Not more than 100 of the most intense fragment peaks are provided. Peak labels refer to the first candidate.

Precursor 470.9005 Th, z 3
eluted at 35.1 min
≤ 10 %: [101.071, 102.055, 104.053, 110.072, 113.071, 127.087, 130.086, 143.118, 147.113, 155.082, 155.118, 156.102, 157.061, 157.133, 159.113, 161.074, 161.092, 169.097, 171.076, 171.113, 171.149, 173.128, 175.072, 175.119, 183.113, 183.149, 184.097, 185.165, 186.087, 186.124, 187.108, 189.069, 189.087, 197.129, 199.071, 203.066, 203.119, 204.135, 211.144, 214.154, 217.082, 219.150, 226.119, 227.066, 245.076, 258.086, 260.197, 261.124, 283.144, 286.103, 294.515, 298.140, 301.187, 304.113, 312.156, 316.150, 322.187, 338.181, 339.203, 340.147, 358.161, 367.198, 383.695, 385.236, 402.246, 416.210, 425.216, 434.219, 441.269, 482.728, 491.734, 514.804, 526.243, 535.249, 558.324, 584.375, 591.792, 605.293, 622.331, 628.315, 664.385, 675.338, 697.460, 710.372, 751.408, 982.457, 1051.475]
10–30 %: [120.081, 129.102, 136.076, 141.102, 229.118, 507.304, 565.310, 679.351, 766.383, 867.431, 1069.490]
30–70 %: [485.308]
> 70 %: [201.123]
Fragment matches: {"y1 +K(cam)": 204.135, "y3 +FR": 507.304, "y4 +D": 622.331, "y5 +G": 679.351, "y6 +S": 766.383, "y6++": 383.695, "y7 +T": 867.431, "y7++": 434.219, "y8 +D": 982.457, "y8++": 491.734, "y9 +S": 1069.490, "y9++": 535.249, "y10++ +I": 591.792, "b2 +DI": 229.118, "y1-H2O": 186.124, "y1-NH3": 187.108, "y7-H2O++": 425.216, "y8-H2O++": 482.728, "a2": 201.123, "internal-TS-CO": 161.092, "internal-TS-H2O": 171.076, "internal-SD-CO": 175.072, "internal-TS": 189.087, "internal-DT-H2O": 199.071, "internal-SD": 203.066, "internal-DT": 217.082, "internal-SDT-H2O": 286.103, "internal-ISD-H2O": 298.140, "internal-SDT": 304.113, "internal-ISD": 316.150, "immonium F": 120.081}
Best candidate: DIISDTSGDFRK(cam)
Posterior probability: 0.45
Competing matches: DIISDTSGD(cam)FRK, 0.05
Localization is not certain.
Observed mass: 1409.680 Da

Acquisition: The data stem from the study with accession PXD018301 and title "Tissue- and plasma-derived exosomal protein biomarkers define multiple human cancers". Species listed for the study: Homo sapiens and Mus musculus. Experimental condition: strain: 4T1 (breast cancer cell line); material: exosomes from cell culture supernatant; extract: sequential ultracentrifugation, tryptic digest. Protease used: trypsin. Note that fragmentation was by HCD.